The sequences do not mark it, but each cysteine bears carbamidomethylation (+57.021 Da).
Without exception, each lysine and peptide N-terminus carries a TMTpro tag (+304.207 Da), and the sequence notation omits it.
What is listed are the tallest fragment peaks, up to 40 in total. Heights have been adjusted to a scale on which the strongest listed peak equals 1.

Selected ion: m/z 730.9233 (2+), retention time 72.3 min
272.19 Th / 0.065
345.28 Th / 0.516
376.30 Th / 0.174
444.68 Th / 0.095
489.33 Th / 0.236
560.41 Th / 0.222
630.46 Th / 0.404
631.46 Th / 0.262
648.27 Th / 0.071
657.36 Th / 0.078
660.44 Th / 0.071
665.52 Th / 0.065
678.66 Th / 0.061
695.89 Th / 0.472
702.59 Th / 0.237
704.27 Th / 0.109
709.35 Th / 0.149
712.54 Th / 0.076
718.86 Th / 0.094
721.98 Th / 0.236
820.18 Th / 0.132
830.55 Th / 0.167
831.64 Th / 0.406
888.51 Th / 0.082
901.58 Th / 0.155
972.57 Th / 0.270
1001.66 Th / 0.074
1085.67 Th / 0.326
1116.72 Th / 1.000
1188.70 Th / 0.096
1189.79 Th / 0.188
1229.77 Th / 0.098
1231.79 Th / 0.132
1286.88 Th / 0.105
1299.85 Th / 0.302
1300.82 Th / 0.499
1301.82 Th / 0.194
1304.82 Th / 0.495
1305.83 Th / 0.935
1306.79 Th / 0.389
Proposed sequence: ALAAAEGLDLGR
Posterior probability: 0.99
Close rivals: none close
Formula: C57[13C]7H110N16[15N]2O20 | Monoisotopic mass: 1459.8319 Da | Share of listed intensity explained: 51% | Bond coverage: 11 of 11 | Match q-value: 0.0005 | Neutral mass: 1459.832 Da
Matched peaks:
y(3)	345.28
b(1)	376.30
b(2)	489.33
b(3)	560.41
y(6)	630.46
b(4)	631.46
b(5)	702.59
precursor-18^2	721.98
y(8)	830.55
b(6)	831.64
b(7)	888.51
y(9)	901.58
y(10)	972.57
b(8)	1001.66
y(11)	1085.67
b(9)	1116.72
b(10)	1229.77
b(11)	1286.88

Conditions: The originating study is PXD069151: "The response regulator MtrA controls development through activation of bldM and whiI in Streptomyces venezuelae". The sample was prepared from Streptomyces venezuelae. Sample conditions: strain: NRRL B-65442; material: mycelium from agar colonies; time: 5 days; mixed channels: wild type and mtrA deletion, each on MYM agar and R2YE agar; genome: NZ_CP018074.1. The protein sample was treated with trypsin for digestion. Spectra were acquired by CID fragmentation; the instrument was Orbitrap Eclipse. Expect fragment mass errors of up to 0.5 m/z.